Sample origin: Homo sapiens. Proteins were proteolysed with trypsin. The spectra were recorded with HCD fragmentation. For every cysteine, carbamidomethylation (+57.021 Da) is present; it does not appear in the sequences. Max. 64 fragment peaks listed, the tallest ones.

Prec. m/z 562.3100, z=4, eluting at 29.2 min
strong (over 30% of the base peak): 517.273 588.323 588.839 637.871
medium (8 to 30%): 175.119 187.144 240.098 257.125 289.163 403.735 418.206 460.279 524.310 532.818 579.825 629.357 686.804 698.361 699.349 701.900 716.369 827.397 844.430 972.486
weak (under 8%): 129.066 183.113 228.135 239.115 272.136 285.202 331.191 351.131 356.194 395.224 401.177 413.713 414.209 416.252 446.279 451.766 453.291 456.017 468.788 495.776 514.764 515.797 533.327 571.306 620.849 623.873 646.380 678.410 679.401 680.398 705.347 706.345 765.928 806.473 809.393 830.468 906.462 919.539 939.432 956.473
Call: KRPAPQQIQQVQQQAVQ[Deamidated]NR (confidence 0.95)
Mods: deamidation on Q17 | Monoisotopic mass: 2245.2040 Da | From protein: SWI/SNF-related matrix-associated actin-dependent regulator of chromatin subfamily D member 1 (SMARCD1, Q96GM5) | Position in protein: 101-119 | Species: Homo sapiens | Measured neutral mass: 2245.211 Da
Fragment assignments: 517.273 is y4; 637.871 is b11++; 418.206 is y3; 716.369 is y6; 701.900 is b12++; 524.310 is b9++; 844.430 is y7; 289.163 is y2; 460.279 is b8++; 403.735 is b7++; 699.349 is y6-NH3; 629.357 is b11-NH3++; 579.825 is b10-NH3++; 257.125 is int QQ; 175.119 is y1; 827.397 is y7-NH3; 972.486 is y8; 806.473 is b7; 765.928 is b13++; 515.797 is b9-NH3++; 285.202 is b2; 395.224 is b7-NH3++; 272.136 is y2-NH3; 414.209 is y7-NH3++; 919.539 is b8; 678.410 is b6; 228.135 is int QV; 451.766 is b8-NH3++; 453.291 is b4; 401.177 is y3-NH3; 356.194 is int QQV; 331.191 is b6-NH3++